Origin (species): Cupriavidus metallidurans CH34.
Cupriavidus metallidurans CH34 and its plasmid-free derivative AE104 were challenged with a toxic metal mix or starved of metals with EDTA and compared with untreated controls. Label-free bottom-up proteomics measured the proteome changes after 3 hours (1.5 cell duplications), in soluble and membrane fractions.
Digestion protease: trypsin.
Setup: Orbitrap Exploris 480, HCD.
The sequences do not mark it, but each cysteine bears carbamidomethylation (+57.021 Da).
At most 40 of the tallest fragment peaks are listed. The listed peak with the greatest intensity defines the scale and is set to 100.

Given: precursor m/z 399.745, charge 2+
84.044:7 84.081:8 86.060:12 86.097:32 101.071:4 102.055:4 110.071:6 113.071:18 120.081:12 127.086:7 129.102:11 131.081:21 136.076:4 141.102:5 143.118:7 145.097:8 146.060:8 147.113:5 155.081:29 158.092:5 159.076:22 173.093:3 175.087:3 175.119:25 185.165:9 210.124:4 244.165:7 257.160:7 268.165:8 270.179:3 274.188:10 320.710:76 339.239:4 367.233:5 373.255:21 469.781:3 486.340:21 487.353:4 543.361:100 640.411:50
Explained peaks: 175.119 = y1 +R, 274.188 = y2 +V, 373.255 = y3 +V, 486.340 = y4 +I, 543.361 = y5 +G, 640.411 = y6 +P, 320.710 = y6++, 159.076 = b2 +GT, 158.092 = y1-NH3, 257.160 = y2-NH3, 131.081 = a2, 127.086 = internal PG-CO, 155.081 = internal PG, 268.165 = internal PGI, 270.179 = internal GIV, 367.233 = internal PGIV, 86.097 = imm. L/I
Putative peptide: GTPGIVVR
Chance of being right: 99%
Mods: none
Chemical formula: C35H63N11O10
Calculated mass: 797.4759 Da
Bond coverage: 6 of 7
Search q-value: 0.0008
Protein's organism: Cupriavidus metallidurans
Measured neutral mass: 797.475 Da
Residues whose order the peaks leave open: G1-T2